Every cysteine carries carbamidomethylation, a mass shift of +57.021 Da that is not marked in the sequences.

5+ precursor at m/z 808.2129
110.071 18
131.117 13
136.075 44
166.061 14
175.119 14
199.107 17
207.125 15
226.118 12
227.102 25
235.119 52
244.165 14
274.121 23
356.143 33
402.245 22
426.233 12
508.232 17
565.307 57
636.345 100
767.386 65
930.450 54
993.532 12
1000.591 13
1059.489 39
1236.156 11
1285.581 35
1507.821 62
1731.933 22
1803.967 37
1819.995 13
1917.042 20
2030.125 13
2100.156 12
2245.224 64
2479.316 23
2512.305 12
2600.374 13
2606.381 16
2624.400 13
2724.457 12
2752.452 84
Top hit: LCPHPLLRPPPSAAPQAILCHPSLQPEEYMAYVQR (90%)
Mods: only the fixed ones
Formula: C181H282N50O49S3
Calculated mass: 4036.0274 Da
Mass error: +0.2 ppm
Bond coverage: 15 of 34
Measured neutral mass: 4036.028 Da
Order not shown by the fragments: L1-C2, P3-H4, P5-A14, P15-A17, C20-L24, P26-E27, V33-Q34
Peak annotations: H immonium = 110.071; Y immonium = 136.075; y1 = 175.119; int. PE-CO = 199.107; int. PH-CO = 207.125; int. PQ = 226.118; int. PE = 227.102; int. PH = 235.119; b2 = 274.121; int. PEE = 356.143; y3 = 402.245; int. PSLQ = 426.233; b4 = 508.232; y4 = 565.307; y5 = 636.345; y6 = 767.386; y7 = 930.450; y8 = 1059.489; y10 = 1285.581; b14 = 1507.821; b17 = 1803.967; b18 = 1917.042; b19 = 2030.125; b24-H2O = 2606.381; b24 = 2624.400; a25 = 2724.457; b25 = 2752.452

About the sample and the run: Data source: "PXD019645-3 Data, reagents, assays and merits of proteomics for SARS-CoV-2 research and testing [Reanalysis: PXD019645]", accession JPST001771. Conditions of this sample: material: cells. Proteins were digested with trypsin. The spectra were recorded on Orbitrap Fusion Lumos.